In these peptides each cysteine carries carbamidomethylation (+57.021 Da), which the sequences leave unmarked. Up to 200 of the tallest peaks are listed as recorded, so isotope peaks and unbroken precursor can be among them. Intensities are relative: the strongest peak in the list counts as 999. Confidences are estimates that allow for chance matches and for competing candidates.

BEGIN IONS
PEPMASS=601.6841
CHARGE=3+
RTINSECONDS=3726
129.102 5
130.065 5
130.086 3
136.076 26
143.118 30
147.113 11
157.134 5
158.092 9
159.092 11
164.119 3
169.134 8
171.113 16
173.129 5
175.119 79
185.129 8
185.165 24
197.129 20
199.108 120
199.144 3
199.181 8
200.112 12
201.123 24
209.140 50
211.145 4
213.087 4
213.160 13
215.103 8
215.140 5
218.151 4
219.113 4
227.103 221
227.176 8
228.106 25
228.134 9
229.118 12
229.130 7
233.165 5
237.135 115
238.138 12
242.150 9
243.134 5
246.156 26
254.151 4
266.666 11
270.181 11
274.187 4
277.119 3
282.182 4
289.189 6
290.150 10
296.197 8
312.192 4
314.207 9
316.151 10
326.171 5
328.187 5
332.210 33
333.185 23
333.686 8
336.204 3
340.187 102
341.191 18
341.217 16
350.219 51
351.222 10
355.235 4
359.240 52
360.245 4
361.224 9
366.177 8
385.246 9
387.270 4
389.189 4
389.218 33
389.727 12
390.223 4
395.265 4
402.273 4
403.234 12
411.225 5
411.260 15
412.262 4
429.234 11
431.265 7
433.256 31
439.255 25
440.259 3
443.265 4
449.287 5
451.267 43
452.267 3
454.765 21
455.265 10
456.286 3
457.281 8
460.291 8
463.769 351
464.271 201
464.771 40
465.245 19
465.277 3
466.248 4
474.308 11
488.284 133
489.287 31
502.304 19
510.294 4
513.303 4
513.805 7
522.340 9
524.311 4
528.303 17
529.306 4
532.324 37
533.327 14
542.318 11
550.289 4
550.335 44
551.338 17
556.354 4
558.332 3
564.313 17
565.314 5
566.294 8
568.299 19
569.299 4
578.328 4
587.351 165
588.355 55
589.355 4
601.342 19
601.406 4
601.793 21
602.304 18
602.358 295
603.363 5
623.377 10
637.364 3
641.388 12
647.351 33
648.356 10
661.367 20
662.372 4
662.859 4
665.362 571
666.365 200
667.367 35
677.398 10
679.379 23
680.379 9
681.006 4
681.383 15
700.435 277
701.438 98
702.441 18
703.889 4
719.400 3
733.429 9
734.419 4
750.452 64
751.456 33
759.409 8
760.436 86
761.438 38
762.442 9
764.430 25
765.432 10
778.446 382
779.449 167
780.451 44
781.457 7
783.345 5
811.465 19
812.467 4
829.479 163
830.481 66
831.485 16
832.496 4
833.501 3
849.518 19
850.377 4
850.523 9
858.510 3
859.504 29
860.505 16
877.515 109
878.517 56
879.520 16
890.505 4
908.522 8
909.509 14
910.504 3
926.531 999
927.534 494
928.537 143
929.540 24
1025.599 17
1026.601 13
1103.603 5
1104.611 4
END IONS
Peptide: HVLTVDIVPELVELAR [99%]
Formula: C82H139N21O24
Theoretical neutral mass: 1802.0302 Da
Intensity explained: 86%
Protein: Protein-L-isoaspartate O-methyltransferase (pcm, Q0K7R8)
Order not fixed by the main ion series: H1-V2
Assignments: 157.134: int. LA-CO, 158.092: y1-NH3, 169.134: int. VP-CO, 173.129: int. TV-CO, 175.119: y1, 185.129: int. LA, 185.165: int. VL-CO, 197.129: int. VP, 199.108: int. PE-CO, 200.112: int. PE-CO M+1, 201.123: int. TV, 209.140: a2, 213.160: int. VL, 215.103: int. VD, 215.140: int. LT, 227.103: int. PE, 228.106: int. PE M+1, 229.118: int. DI, 229.130: y2-NH3, 237.135: b2, 238.138: b2 M+1, 243.134: int. EL, 246.156: y2, 266.666: b5-H2O 2+, 296.197: int. VLT-H2O, 314.207: int. VLT, 316.151: int. TVD, 326.171: int. VPE, 328.187: int. VDI, 332.210: b3-H2O, 333.185: b6 2+, 333.686: b6 2+ M+1, 340.187: int. PEL, 341.191: int. PEL M+1, 350.219: b3, 351.222: b3 M+1, 359.240: y3, 360.245: y3 M+1, 389.727: b7 2+, 429.234: int. LTVD, 433.256: b4-H2O, 439.255: int. IVPE, 440.259: int. IVPE M+1, 451.267: b4, 452.267: b4 M+1, 454.765: y8-H2O 2+, 455.265: y8-H2O 2+ M+1, 463.769: y8 2+, 464.271: y8 2+ M+1, 464.771: y8 2+ M+2, 465.277: y8 2+ M+3, 488.284: y4, 489.287: y4 M+1, 513.303: y9 2+, 522.340: a5, 532.324: b5-H2O, 533.327: b5-H2O M+1, 550.335: b5, 551.338: b5 M+1, 568.299: int. PELVE, 569.299: int. PELVE M+1, 587.351: y5, 588.355: y5 M+1, 589.355: y5 M+2, 637.364: a6, 647.351: b6-H2O, 648.356: b6-H2O M+1, 665.362: b6, 666.365: b6 M+1, 667.367: b6 M+2, 681.383: int. PELVEL, 700.435: y6, 701.438: y6 M+1, 702.441: y6 M+2, 750.452: a7, 751.456: a7 M+1, 760.436: b7-H2O, 761.438: b7-H2O M+1, 762.442: b7-H2O M+2, 778.446: b7, 779.449: b7 M+1, 780.451: b7 M+2, 781.457: b7 M+3, 811.465: y7-H2O, 812.467: y7-H2O M+1, 829.479: y7, 830.481: y7 M+1, 831.485: y7 M+2, 849.518: a8, 850.523: a8 M+1, 859.504: b8-H2O, 860.505: b8-H2O M+1, 877.515: b8, 878.517: b8 M+1, 879.520: b8 M+2, 908.522: y8-H2O, 909.509: y8-NH3, 910.504: y8-NH3 M+1, 926.531: y8, 927.534: y8 M+1, 928.537: y8 M+2, 929.540: y8 M+3, 1025.599: y9, 1026.601: y9 M+1, 1103.603: b10, 1104.611: b10 M+1

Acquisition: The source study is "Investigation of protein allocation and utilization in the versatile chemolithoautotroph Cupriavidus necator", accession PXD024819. Species of origin: Cupriavidus necator H16. Experimental condition: strain: H16 (DSM 428); genome: GCA_000009285.2; material: whole cells; setting: chemostat steady state; medium: minimal medium, ammonium limitation (fructose carbon source); dilution rate: 0.25 per hour. Protein cleavage by trypsin. These are HCD spectra acquired on Q Exactive HF.